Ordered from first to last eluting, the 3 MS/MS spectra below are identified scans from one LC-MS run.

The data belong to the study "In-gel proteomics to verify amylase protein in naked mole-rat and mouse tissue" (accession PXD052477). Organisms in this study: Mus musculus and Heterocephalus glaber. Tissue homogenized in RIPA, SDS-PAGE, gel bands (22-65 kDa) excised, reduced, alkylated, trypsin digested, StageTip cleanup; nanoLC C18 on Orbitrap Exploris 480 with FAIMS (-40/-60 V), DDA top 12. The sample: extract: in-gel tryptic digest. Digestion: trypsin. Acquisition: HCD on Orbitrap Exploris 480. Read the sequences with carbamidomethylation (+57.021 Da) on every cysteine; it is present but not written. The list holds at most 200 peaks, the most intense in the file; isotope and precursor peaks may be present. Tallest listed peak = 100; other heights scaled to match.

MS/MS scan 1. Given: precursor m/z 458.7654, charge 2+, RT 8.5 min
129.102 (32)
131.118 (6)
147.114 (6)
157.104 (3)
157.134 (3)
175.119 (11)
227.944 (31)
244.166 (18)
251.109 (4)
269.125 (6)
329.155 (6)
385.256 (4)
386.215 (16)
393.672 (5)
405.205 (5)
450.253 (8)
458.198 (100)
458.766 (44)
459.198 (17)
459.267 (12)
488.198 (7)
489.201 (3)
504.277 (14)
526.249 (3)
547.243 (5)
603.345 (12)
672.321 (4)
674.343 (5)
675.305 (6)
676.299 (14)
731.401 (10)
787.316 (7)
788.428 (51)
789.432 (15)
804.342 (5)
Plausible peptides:
1. KGQVVTER: 99%
Modifications: none
Calculated mass: 915.5138 Da
Error: +2.7 ppm
Source protein: Coronin (Coro6, A0AAX6PPP4)
Precursor neutral mass: 915.516 Da
Fragment annotation: y(1) 175.12, y(3) 405.21, p-NH3++ 450.25, p++ 458.77, p++ 13C 459.27, y(4) 504.28, y(5) 603.35, y(6) 731.40, y(7) 788.43, y(7) 13C 789.43

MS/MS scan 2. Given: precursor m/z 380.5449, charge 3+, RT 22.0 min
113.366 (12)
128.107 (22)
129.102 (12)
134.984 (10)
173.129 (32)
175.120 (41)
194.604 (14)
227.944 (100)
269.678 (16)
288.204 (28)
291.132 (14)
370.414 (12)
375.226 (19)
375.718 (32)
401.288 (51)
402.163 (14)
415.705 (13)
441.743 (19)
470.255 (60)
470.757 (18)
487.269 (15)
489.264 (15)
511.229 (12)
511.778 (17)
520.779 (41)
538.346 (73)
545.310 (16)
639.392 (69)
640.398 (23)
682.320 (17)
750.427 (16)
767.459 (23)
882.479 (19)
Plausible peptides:
1. VTGDQTHLLR: 99%
Modifications: none
Calculated mass: 1138.6095 Da
Error: +3.0 ppm
Precursor neutral mass: 1138.613 Da
Fragment annotation: a(2) 173.13, y(1) 175.12, y(4)++ 269.68, y(2) 288.20, y(6)-H2O++ 375.23, y(6)-NH3++ 375.72, y(3) 401.29, int. TGDQ 402.16, y(7)++ 441.74, y(8)++ 470.26, y(8)++ 13C 470.76, y(9)-H2O++ 511.78, y(9)++ 520.78, y(4) 538.35, y(5) 639.39, y(5) 13C 640.40, y(6)-NH3 750.43, y(6) 767.46, y(7) 882.48

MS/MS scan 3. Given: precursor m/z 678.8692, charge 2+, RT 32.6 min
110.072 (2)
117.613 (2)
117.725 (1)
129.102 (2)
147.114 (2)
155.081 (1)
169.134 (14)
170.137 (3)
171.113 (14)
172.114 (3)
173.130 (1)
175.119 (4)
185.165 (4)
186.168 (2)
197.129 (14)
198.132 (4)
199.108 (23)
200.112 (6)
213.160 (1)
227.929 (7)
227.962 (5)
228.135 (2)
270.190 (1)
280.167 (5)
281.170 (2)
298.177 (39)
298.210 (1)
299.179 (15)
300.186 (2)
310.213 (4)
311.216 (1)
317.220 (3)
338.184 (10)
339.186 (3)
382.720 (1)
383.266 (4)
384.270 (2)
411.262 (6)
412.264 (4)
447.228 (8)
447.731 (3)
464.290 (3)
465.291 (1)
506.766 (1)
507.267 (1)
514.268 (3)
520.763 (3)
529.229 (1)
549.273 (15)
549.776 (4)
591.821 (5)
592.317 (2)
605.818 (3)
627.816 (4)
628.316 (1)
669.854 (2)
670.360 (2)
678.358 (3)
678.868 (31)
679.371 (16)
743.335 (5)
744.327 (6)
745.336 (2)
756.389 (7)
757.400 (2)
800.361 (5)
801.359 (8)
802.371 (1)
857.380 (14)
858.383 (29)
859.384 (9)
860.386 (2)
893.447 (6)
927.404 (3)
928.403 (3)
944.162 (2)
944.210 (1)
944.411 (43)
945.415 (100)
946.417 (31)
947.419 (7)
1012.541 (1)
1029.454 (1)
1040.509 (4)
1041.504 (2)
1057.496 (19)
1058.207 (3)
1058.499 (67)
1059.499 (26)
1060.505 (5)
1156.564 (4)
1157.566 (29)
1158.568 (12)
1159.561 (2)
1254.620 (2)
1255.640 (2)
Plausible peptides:
1. IREDIEHFGIK: 90%
Modifications: none
Calculated mass: 1355.7197 Da
Error: +3.0 ppm
Precursor neutral mass: 1355.724 Da
Fragment annotation: Imm-H 110.07, y(1)-H2O 129.10, y(1) 147.11, b(2) 270.19, y(3) 317.22, b(7)++ 447.23, b(7)++ 13C 447.73, y(4) 464.29, y(4) 13C 465.29, b(4) 514.27, b(8)++ 520.76, b(9)++ 549.27, b(9)++ 13C 549.78, b(10)++ 605.82, p-H2O++ 669.85, p-H2O++ 13C 670.36, p++ 678.87, p++ 13C 679.37, b(6) 756.39, b(7) 893.45, b(8) 1040.51, b(8) 13C 1041.50